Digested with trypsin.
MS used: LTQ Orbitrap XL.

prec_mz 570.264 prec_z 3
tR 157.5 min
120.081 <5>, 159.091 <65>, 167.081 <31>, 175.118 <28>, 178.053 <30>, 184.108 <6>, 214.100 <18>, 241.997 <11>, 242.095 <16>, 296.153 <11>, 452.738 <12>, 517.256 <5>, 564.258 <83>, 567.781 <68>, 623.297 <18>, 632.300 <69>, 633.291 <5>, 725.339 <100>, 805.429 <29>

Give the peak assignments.
* 175.118 = y1 +R
* 296.153 = y4++ +MRE
* 452.738 = y7++ +LAE
* 517.256 = y8++ +E
* 567.781 = y9++ +T
* 632.300 = y10++ +E
* 725.339 = y11++ +W
* 623.297 = y10-H2O++
* 242.095 = b2-H2O
* 564.258 = precursor-H2O+++
* 159.091 = imm. W

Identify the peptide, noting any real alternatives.
* QMWETELAEMRER 99%